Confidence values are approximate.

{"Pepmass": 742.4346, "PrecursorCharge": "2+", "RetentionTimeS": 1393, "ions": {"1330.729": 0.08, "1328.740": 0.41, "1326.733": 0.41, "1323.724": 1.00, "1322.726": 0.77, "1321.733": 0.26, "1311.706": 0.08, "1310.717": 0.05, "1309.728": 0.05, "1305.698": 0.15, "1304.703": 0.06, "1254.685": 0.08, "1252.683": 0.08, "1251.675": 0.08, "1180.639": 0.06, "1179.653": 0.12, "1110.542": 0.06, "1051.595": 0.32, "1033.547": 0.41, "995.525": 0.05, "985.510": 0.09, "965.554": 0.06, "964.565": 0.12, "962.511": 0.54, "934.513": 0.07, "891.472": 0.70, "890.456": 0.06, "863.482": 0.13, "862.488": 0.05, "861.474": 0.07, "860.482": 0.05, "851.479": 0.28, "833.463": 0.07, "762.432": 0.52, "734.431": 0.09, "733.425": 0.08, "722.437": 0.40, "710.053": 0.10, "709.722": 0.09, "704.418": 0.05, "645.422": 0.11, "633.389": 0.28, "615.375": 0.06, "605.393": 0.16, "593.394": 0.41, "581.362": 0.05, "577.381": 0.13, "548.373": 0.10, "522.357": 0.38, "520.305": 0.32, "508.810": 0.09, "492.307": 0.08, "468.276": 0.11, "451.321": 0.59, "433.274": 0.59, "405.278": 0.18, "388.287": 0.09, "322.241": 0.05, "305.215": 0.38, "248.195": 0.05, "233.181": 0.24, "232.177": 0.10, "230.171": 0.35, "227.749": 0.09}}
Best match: [+304.2071]-QSLEEAAK[+304.2071], very strong
Modifications: a TMTpro tag on the N-terminus and a TMTpro tag on K8; Formula: C52[13C]14H112N12[15N]4O21; Calculated mass: 1482.8539 Da; Species: Homo sapiens; Measured neutral mass: 1482.855 Da; Residues whose order the peaks leave open: none
Matched peaks: 451.32 y1, 522.36 y2, 593.39 y3, 722.44 y4, 851.48 y5, 964.57 y6, 1051.60 y7, 433.27 b1, 520.31 b2, 633.39 b3, 762.43 b4, 891.47 b5, 962.51 b6, 1033.55 b7, 833.46 y5-H2O, 615.38 b3-H2O, 405.28 a1, 492.31 a2, 605.39 a3, 863.48 a5, 934.51 a6, 733.43 prec-H2O^2+, 305.22 intact tag

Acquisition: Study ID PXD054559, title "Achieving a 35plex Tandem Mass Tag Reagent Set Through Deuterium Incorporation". Sample origin: Homo sapiens. The enzyme used for digestion was trypsin. Fragmentation | HCD.